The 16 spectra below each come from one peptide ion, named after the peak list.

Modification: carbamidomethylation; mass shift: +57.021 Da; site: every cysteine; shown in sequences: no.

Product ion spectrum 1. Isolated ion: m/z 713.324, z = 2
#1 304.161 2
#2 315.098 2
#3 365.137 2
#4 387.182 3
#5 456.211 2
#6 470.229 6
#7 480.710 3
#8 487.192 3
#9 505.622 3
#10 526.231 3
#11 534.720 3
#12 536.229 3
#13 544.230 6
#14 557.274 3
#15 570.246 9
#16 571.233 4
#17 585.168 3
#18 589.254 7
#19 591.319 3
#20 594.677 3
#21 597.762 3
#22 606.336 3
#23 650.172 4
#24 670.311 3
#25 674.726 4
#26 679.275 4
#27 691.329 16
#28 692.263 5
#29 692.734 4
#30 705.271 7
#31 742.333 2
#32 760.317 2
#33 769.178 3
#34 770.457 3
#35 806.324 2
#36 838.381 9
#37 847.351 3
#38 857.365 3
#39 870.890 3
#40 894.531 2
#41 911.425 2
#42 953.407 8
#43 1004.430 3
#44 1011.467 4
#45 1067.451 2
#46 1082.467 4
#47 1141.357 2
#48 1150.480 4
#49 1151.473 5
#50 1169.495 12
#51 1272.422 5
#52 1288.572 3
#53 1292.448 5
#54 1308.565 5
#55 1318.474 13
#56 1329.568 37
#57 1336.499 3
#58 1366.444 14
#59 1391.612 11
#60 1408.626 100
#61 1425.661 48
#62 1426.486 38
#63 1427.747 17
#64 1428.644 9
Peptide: QKSEDFETGQEK
P(correct): 0.99
Chemical formula: C59H92N16O25
Matched intensity: 16%
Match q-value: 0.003
Species: Mus musculus
Observed mass: 1424.633 Da
Ions assigned: 691.329 y_6, 838.381 y_7, 953.407 y_8, 1082.467 y_9, 1169.495 y_10, 1150.480 b_10, 387.182 y_3-NH3, 1151.473 y_10-H2O, 456.211 b_4-NH3, 570.246 b_5-H2O, 571.233 b_5-NH3, 847.351 b_7-NH3, 1004.430 b_9-H2O

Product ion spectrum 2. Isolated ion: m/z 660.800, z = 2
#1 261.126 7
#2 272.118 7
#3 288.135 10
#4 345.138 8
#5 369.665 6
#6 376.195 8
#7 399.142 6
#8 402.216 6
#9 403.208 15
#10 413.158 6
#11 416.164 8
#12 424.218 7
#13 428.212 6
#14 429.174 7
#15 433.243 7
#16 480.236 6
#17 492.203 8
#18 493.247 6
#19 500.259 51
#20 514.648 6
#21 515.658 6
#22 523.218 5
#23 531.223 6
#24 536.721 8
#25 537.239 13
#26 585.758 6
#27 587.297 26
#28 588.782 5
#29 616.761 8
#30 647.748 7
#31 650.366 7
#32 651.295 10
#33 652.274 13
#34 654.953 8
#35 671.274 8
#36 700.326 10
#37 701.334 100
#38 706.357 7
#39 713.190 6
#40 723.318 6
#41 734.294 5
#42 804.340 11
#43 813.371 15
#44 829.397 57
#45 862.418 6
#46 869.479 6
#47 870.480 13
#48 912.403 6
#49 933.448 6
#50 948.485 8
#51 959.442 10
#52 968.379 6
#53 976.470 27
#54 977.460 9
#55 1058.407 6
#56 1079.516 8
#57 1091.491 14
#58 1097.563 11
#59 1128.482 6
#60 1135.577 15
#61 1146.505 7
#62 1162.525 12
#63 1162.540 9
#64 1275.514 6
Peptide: ASADFQNSPPMR
P(correct): 0.99
Chemical formula: C55H85N17O19S
Matched intensity: 49%
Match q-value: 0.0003
Species: Mus musculus
Observed mass: 1319.585 Da
Ions assigned: 403.208 y_3, 500.259 y_4, 587.297 y_5, 701.334 y_6, 829.397 y_7, 976.470 y_8, 1091.491 y_9, 1162.525 y_10, 345.138 b_4, 492.203 b_5, 1146.505 b_11, 959.442 y_8-NH3, 537.239 y_9-H2O^2, 616.761 y_11-NH3^2, 1128.482 b_11-H2O

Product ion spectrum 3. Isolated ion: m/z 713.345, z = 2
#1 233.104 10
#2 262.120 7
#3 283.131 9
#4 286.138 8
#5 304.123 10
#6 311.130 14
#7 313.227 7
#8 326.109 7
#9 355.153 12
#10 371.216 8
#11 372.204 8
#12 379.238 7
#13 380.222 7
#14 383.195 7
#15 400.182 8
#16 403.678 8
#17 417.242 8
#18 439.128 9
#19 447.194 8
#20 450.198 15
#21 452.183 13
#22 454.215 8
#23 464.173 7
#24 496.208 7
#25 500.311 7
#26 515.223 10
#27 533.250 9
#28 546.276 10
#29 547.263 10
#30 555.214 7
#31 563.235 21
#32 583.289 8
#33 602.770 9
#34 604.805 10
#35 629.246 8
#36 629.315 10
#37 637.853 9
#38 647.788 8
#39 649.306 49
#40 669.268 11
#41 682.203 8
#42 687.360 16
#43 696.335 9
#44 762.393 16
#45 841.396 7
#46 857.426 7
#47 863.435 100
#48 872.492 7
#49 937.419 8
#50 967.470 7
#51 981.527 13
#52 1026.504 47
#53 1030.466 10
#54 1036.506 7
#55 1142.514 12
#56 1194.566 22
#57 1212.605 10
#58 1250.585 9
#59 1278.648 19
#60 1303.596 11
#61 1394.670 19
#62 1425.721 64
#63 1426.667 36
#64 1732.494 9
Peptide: DVANYTLSCNLR
P(correct): 0.90
Chemical formula: C59H96N18O21S
Matched intensity: 30%
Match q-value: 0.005
Species: Mus musculus
Observed mass: 1424.675 Da
Ions assigned: 649.306 y_5, 762.393 y_6, 863.435 y_7, 1026.504 y_8, 286.138 b_3, 400.182 b_4, 1194.566 y_10-NH3, 450.198 int(ANYT)

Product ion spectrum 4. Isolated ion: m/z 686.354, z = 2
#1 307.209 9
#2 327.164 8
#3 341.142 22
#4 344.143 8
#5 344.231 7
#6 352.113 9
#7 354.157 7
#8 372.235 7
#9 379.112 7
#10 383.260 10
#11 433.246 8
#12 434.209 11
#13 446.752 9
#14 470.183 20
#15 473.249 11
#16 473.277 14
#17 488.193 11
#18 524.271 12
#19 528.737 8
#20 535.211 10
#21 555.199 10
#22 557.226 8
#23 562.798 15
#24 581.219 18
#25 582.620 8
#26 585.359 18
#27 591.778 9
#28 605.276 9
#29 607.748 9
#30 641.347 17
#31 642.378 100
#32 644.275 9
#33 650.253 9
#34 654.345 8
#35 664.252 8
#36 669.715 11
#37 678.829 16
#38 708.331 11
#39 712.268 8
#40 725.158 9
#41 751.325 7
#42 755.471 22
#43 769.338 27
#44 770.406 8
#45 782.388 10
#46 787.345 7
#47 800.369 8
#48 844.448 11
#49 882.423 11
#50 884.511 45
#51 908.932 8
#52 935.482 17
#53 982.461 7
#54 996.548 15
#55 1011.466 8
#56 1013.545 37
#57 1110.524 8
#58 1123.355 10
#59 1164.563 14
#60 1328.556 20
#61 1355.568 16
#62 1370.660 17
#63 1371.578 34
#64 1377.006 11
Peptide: ETQEELGLEVPK
P(correct): 0.90
Chemical formula: C59H98N14O23
Matched intensity: 39%
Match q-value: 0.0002
Species: Mus musculus
Observed mass: 1370.693 Da
Ions assigned: 585.359 y_5, 642.378 y_6, 755.471 y_7, 884.511 y_8, 1013.545 y_9, 488.193 b_4, 787.345 b_7, 562.798 y_10-NH3^2, 341.142 b_3-H2O, 470.183 b_4-H2O, 769.338 b_7-H2O, 882.423 b_8-H2O, 1011.466 b_9-H2O, 1110.524 b_10-H2O

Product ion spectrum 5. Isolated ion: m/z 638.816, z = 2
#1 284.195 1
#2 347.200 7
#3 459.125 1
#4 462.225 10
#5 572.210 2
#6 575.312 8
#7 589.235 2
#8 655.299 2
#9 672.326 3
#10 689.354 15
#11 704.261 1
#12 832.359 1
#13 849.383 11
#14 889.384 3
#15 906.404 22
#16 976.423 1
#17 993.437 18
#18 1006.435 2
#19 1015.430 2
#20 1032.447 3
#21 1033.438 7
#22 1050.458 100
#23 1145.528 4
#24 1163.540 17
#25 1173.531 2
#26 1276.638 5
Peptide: IIGSGCNLDTAR
P(correct): 0.99
Chemical formula: C51H89N17O19S
Matched intensity: 92%
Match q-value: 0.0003
Species: Mus musculus
Observed mass: 1275.617 Da
Ions assigned: 347.200 y_3, 462.225 y_4, 575.312 y_5, 689.354 y_6, 849.383 y_7, 906.404 y_8, 993.437 y_9, 1050.458 y_10, 1163.540 y_11, 284.195 b_3, 672.326 y_6-NH3, 832.359 y_7-NH3, 889.384 y_8-NH3, 1032.447 y_10-H2O, 1033.438 y_10-NH3, 1145.528 y_11-H2O

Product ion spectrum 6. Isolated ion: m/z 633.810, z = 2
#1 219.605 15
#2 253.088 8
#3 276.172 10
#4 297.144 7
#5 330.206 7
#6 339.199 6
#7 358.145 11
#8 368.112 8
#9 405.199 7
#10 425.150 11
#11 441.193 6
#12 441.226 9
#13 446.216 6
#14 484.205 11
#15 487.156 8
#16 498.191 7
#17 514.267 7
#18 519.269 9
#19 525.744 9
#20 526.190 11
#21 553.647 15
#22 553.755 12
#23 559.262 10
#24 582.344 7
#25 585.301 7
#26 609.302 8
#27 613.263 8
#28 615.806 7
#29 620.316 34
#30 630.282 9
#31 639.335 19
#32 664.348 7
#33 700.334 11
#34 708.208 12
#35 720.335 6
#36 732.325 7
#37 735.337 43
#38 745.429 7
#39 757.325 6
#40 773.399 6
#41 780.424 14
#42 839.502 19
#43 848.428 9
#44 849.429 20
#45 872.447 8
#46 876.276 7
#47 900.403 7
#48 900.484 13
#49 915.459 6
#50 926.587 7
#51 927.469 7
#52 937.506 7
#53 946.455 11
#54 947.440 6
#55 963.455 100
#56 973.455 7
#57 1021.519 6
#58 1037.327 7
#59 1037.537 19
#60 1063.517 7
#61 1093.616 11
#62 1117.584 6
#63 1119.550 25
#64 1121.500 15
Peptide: FGVDLDASTWR
P(correct): 0.99
Chemical formula: C57H83N15O18
Matched intensity: 32%
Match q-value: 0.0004
Species: Mus musculus
Observed mass: 1265.605 Da
Ions assigned: 620.316 y_5, 735.337 y_6, 848.428 y_7, 963.455 y_8, 1119.550 y_10, 514.267 b_5-H2O, 700.334 b_7-H2O, 276.172 a_3

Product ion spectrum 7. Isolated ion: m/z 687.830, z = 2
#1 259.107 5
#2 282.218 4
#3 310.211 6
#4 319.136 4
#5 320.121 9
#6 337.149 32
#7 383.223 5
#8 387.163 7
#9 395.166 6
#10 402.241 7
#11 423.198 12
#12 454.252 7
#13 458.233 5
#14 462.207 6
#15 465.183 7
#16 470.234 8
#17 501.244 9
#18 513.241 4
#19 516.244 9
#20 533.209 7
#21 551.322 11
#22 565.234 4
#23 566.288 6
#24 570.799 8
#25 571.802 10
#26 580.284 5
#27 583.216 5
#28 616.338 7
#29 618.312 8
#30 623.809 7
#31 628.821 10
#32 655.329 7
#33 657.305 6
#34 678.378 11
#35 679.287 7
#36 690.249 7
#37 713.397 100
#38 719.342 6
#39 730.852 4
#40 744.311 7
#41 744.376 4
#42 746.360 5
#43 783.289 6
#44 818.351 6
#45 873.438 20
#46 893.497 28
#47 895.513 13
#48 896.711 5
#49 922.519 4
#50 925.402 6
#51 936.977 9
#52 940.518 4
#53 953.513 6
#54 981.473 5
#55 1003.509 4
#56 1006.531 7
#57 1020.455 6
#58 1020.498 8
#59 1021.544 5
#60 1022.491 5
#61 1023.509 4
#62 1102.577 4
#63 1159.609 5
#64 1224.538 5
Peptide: EPQFCPLVCPK
P(correct): 0.90
Chemical formula: C61H95N15O17S2
Matched intensity: 32%
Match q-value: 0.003
Observed mass: 1373.645 Da
Ions assigned: 616.338 y_5, 713.397 y_6, 873.438 y_7, 1020.498 y_8, 387.163 y_3-NH3, 337.149 b_3-H2O, 310.211 int(PLV)

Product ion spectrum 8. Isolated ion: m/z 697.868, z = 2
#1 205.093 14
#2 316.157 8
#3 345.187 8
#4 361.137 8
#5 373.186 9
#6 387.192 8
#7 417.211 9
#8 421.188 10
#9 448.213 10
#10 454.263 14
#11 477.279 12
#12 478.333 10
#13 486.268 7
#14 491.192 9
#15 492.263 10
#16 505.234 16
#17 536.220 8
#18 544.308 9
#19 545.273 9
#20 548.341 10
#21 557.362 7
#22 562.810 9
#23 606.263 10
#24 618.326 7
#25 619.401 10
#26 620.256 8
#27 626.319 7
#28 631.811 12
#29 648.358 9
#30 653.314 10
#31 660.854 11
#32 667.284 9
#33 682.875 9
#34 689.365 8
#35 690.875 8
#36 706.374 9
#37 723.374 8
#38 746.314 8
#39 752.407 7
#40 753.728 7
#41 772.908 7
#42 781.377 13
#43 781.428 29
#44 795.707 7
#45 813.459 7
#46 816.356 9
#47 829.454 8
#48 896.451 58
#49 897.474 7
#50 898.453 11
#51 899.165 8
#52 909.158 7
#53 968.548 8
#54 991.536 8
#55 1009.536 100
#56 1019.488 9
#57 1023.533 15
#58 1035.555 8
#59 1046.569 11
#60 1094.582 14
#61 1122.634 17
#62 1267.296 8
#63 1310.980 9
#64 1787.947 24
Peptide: SANILDCFLTLK
P(correct): 0.90
Chemical formula: C62H103N15O19S
Matched intensity: 31%
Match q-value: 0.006
Species: Mus musculus
Observed mass: 1393.721 Da
Ions assigned: 781.428 y_6, 896.451 y_7, 1009.536 y_8, 1122.634 y_9, 991.536 y_8-H2O, 689.365 parent-NH3^2, 421.188 int(CFL), 536.220 int(LDCF)

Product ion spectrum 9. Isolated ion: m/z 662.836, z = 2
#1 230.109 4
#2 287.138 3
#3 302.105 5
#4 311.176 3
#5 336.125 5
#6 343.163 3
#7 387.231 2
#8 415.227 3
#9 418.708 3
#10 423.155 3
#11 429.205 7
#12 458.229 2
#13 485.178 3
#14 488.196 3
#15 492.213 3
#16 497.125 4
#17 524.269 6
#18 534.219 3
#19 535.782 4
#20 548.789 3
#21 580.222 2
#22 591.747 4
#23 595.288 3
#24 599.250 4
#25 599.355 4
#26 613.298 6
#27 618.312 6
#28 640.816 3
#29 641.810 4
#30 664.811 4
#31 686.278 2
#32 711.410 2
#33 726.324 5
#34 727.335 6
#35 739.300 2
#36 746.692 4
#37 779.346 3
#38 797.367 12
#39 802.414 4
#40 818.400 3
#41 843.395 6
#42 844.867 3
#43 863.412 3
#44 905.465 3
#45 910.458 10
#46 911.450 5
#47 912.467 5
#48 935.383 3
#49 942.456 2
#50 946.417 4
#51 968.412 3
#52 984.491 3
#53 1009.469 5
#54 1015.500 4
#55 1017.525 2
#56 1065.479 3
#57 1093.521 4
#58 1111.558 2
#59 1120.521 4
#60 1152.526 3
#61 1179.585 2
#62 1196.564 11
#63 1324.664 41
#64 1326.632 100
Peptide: KSQAIASDVDYK
P(correct): 0.90
Chemical formula: C57H93N15O21
Matched intensity: 26%
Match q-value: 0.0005
Species: Mus musculus
Observed mass: 1323.657 Da
Ions assigned: 524.269 y_4, 726.324 y_6, 797.367 y_7, 910.458 y_8, 1196.564 y_11, 415.227 b_4, 599.355 b_6, 1015.500 b_10, 779.346 y_7-H2O, 387.231 a_4, 1324.664 parent

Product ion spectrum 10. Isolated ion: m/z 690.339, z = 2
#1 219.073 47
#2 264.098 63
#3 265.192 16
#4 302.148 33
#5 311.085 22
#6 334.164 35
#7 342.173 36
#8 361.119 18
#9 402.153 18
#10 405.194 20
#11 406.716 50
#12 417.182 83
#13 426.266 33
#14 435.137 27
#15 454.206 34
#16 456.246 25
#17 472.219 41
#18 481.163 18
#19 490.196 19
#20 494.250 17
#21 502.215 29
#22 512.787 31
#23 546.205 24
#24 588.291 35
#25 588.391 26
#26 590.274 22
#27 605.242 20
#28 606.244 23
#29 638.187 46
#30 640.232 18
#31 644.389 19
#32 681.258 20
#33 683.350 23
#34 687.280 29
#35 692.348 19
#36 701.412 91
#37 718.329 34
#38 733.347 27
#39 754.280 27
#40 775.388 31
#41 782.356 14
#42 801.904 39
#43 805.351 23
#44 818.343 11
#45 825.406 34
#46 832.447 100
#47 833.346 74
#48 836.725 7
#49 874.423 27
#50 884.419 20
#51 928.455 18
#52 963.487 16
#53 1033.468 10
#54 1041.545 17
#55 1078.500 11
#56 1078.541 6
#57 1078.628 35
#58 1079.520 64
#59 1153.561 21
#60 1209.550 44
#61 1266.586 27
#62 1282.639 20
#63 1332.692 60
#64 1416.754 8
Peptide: GLMDMMGGVLEVK
P(correct): 0.99
Chemical formula: C58H102N14O18S3
Matched intensity: 16%
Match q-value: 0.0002
Species: Mus musculus
Observed mass: 1378.663 Da
Ions assigned: 644.389 y_6, 701.412 y_7, 832.447 y_8, 963.487 y_9, 1078.500 y_10, 1209.550 y_11, 302.148 b_3

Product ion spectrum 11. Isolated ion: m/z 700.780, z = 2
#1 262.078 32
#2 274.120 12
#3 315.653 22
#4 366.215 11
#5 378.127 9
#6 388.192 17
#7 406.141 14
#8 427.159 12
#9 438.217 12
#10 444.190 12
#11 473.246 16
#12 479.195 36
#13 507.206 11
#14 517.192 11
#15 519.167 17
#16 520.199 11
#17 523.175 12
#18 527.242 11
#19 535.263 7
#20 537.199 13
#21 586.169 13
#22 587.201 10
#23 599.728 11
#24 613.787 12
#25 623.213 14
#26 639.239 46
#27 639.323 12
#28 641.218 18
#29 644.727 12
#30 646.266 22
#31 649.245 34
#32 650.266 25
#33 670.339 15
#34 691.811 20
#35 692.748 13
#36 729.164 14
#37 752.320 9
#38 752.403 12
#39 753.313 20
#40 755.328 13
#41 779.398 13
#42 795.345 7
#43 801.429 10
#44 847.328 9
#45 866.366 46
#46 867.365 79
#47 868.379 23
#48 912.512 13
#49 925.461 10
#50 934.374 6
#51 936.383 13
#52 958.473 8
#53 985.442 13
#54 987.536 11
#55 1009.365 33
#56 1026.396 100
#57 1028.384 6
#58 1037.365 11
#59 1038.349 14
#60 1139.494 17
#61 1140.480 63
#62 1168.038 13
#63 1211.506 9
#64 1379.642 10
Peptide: TCICNLCSCGR
P(correct): 0.99
Chemical formula: C51H89N19O19S4
Matched intensity: 27%
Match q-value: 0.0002
Species: Mus musculus
Observed mass: 1399.545 Da
Ions assigned: 639.239 y_5, 752.320 y_6, 866.366 y_7, 1026.396 y_8, 1139.494 y_9, 650.266 y_10^2, 649.245 b_5, 1009.365 y_8-NH3, 517.192 b_4-H2O

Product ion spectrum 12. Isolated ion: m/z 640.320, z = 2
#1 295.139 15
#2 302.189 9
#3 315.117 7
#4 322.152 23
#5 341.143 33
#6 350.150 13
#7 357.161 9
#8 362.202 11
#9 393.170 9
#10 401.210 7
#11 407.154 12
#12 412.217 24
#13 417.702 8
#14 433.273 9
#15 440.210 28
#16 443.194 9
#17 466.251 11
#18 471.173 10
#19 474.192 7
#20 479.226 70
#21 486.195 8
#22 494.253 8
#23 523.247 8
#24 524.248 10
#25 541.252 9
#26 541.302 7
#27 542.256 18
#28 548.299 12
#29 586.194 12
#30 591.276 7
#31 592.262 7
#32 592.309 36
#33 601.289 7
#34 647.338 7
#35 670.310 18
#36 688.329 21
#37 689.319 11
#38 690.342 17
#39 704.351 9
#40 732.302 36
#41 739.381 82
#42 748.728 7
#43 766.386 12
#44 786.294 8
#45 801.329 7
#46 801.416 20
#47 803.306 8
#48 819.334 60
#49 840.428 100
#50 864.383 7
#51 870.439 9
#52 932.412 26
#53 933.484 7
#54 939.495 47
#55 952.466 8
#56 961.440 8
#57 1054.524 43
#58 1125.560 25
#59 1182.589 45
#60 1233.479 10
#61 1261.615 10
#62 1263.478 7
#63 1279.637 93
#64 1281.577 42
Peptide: PGADVTFICTAK
P(correct): 0.90
Chemical formula: C56H90N14O18S
Matched intensity: 55%
Observed mass: 1278.625 Da
Ions assigned: 479.226 y_4, 592.309 y_5, 739.381 y_6, 840.428 y_7, 939.495 y_8, 1054.524 y_9, 1125.560 y_10, 1182.589 y_11, 341.143 b_4, 440.210 b_5, 541.252 b_6, 688.329 b_7, 801.416 b_8, 961.440 b_9, 523.247 b_6-H2O, 670.310 b_7-H2O, 412.217 a_5, 1279.637 parent

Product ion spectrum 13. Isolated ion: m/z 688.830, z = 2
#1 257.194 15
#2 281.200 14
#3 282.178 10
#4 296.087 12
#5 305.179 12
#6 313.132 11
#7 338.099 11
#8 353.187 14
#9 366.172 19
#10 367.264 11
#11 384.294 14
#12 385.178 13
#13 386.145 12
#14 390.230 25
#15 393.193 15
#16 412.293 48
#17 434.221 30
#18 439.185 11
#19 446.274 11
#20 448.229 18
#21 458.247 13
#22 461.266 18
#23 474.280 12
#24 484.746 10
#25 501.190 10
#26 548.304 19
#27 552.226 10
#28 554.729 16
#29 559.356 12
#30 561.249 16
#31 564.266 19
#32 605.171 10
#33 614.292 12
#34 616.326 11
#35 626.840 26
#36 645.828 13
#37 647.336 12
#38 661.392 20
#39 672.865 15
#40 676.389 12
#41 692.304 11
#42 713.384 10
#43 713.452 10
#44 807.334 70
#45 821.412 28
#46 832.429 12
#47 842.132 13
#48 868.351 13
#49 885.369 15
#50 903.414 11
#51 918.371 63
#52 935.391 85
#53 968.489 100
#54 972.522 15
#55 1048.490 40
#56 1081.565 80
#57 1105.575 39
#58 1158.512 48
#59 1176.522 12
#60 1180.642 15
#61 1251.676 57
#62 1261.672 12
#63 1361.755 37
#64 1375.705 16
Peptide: SLQLQDEEESAK
P(correct): 0.99
Chemical formula: C56H93N15O25
Matched intensity: 26%
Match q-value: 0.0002
Species: Mus musculus
Observed mass: 1375.645 Da
Ions assigned: 305.179 y_3, 434.221 y_4, 692.304 y_6, 807.334 y_7, 935.391 y_8, 1048.490 y_9, 1176.522 y_10, 918.371 y_8-NH3, 1158.512 y_10-H2O

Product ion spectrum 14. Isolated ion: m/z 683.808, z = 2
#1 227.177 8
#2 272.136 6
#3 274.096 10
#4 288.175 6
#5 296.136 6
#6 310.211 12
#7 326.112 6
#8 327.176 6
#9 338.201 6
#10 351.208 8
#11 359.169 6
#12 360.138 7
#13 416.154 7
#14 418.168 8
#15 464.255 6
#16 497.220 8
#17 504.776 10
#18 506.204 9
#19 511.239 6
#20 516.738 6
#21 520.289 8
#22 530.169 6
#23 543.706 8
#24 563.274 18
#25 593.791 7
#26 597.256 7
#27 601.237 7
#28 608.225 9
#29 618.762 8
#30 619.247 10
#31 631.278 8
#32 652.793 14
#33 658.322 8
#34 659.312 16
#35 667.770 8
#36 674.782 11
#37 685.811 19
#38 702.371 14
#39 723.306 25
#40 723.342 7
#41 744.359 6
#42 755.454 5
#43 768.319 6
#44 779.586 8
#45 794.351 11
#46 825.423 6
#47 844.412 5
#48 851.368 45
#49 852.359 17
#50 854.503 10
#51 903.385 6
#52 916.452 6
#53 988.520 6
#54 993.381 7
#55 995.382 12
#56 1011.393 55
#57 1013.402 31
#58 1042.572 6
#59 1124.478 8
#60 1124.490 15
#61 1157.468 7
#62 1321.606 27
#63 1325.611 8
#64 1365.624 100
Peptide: ELICGACSDVSR
P(correct): 0.99
Chemical formula: C53H91N17O21S2
Matched intensity: 24%
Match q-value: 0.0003
Species: Mus musculus
Observed mass: 1365.601 Da
Ions assigned: 563.274 y_5, 723.306 y_6, 794.351 y_7, 851.368 y_8, 1011.393 y_9, 506.204 y_9^2, 1124.478 y_10, 993.381 y_9-H2O, 338.201 b_3-H2O

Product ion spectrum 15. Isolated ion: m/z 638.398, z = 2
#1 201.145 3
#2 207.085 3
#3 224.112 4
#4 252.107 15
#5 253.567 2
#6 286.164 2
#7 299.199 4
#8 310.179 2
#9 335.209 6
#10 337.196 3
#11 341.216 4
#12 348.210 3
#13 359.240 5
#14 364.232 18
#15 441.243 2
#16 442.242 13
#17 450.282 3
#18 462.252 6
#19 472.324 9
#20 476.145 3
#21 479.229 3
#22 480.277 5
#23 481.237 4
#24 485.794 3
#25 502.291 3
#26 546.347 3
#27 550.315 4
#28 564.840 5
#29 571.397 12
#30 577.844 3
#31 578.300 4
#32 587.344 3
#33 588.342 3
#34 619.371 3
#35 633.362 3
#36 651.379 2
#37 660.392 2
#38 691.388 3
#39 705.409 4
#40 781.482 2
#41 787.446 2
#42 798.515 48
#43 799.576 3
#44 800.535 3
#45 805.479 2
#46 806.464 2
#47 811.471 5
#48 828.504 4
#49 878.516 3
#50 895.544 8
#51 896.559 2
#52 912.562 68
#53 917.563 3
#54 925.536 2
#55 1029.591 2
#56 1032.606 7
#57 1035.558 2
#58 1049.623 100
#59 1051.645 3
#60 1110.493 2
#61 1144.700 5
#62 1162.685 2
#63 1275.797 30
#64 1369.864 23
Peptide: LIHNLNVILAR
P(correct): 0.99
Chemical formula: C58H102N18O14
Matched intensity: 66%
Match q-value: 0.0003
Species: Mus musculus
Observed mass: 1274.781 Da
Ions assigned: 359.240 y_3, 472.324 y_4, 571.397 y_5, 798.515 y_7, 912.562 y_8, 1049.623 y_9, 1162.685 y_10, 364.232 b_3, 705.409 b_6, 917.563 b_8, 781.482 y_7-NH3, 895.544 y_8-NH3, 1032.606 y_9-NH3, 787.446 b_7-NH3, 450.282 b_8-H2O^2, 1275.797 parent, 252.107 int(HN), 441.243 int(NLNV)

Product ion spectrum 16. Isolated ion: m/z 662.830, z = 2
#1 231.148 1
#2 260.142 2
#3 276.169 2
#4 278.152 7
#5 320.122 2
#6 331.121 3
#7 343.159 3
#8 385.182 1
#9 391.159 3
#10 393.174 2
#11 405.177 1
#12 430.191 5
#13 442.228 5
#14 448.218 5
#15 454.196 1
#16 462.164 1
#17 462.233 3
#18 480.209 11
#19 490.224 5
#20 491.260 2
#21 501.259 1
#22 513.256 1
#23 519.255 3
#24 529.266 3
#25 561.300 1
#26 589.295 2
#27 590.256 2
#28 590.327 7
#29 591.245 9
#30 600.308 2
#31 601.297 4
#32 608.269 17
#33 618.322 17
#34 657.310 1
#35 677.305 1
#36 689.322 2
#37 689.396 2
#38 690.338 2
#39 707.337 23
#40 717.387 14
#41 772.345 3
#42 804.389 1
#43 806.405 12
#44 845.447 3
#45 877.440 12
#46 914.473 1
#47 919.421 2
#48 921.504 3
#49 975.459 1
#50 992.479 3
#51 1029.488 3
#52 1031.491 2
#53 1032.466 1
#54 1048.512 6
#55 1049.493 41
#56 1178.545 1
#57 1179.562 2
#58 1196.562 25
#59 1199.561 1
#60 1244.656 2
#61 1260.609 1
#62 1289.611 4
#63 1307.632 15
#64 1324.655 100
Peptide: KFGDAVVQSDMK
P(correct): 0.99
Chemical formula: C57H93N15O19S
Matched intensity: 82%
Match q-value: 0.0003
Observed mass: 1323.645 Da
Ions assigned: 278.152 y_2, 393.174 y_3, 480.209 y_4, 608.269 y_5, 707.337 y_6, 806.405 y_7, 877.440 y_8, 1049.493 y_10, 1196.562 y_11, 276.169 b_2, 448.218 b_4, 519.255 b_5, 618.322 b_6, 717.387 b_7, 845.447 b_8, 1178.545 b_11, 260.142 y_2-H2O, 590.256 y_5-H2O, 591.245 y_5-NH3, 689.322 y_6-H2O, 1032.466 y_10-NH3, 600.308 b_6-H2O, 601.297 b_6-NH3, 914.473 b_9-H2O, 1029.488 b_10-H2O, 491.260 a_5, 590.327 a_6, 689.396 a_7, 1324.655 parent, 320.122 int(FGD), 331.121 int(QSD), 343.159 int(GDAV), 391.159 int(FGDA), 430.191 int(VQSD), 462.164 int(QSDM)

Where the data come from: Sample origin: Mus musculus. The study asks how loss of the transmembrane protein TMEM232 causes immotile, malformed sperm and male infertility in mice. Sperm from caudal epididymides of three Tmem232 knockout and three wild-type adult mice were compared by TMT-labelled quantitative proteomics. Digested with trypsin. Which instrument? timsTOF Pro. The software merged each recognised isotope cluster into one peak at charge 1.